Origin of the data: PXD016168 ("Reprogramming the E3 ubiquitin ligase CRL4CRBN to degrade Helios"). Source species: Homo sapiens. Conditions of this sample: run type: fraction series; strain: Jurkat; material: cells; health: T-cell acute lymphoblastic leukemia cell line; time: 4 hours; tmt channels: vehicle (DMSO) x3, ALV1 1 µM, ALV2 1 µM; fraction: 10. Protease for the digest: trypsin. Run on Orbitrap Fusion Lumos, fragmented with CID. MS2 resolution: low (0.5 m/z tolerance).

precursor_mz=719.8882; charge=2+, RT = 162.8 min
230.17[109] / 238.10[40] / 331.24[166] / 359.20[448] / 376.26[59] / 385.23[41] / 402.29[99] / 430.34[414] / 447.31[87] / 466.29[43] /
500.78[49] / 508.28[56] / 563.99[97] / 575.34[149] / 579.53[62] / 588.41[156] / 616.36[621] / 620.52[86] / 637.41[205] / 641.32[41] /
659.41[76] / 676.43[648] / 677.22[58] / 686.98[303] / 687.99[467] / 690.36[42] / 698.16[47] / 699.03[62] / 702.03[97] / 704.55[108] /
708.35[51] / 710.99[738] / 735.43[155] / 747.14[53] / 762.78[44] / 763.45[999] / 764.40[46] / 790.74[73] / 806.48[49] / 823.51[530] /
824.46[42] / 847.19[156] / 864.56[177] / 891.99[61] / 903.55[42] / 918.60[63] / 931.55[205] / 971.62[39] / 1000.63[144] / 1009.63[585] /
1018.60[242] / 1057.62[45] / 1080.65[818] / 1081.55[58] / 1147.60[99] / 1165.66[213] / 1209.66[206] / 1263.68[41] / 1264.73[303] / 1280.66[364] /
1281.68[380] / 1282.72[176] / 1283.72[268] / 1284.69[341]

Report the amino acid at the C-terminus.
It is arginine (R).

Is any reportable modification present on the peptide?
Yes, list a TMT 6/10/11-plex tag on the N-terminus.

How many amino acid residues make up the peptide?
10 amino acid residues.

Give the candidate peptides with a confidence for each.
(tmt)-EAWFPASFVR
Conf.: 0.99

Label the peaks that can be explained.
y4 = 508.28, y5 = 579.53, y6 = 676.43, y7 = 823.51, y8 = 1009.63, y9 = 1080.65, b1 = 359.20, b2 = 430.34, b3 = 616.36, b4 = 763.45, b6 = 931.55, b7 = 1018.60, b8 = 1165.66, b9 = 1264.73, y6-NH3 = 659.41, y7-NH3 = 806.48, b7-H2O = 1000.63, b8-H2O = 1147.60, a1 = 331.24, a2 = 402.29, a3 = 588.41, a4 = 735.43, a6 = 903.55, p-H2O^2 = 710.99, b4+i = 764.40, y7+i = 824.46, y9+i = 1081.55

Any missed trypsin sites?
Missed cleavages: none.